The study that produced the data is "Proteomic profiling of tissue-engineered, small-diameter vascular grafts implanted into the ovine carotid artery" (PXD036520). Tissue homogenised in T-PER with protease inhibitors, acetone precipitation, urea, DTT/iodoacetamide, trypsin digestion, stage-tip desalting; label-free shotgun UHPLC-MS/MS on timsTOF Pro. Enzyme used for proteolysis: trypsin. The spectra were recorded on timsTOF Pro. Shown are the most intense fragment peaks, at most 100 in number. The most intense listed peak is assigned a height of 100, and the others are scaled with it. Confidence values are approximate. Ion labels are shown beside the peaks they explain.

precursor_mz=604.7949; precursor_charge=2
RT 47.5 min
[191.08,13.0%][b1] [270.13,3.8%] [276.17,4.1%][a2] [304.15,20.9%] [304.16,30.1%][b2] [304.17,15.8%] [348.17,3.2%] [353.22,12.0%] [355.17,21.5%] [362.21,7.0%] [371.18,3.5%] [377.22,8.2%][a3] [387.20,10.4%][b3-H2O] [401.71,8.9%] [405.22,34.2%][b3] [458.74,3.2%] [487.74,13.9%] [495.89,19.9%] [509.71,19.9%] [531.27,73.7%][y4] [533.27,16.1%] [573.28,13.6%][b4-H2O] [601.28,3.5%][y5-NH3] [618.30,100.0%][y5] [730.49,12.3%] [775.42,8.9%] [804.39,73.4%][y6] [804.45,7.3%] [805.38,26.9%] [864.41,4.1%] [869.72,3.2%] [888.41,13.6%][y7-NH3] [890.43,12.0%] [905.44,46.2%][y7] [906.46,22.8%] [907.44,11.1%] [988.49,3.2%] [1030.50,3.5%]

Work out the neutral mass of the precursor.
1207.575 Da; that is (m/z − 1.00728) times 2.

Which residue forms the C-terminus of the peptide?
Residue: arginine (R).

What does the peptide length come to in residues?
9 residues.

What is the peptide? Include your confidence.
(carb)-FITWSPVC(cam)R
Certainty: 0.90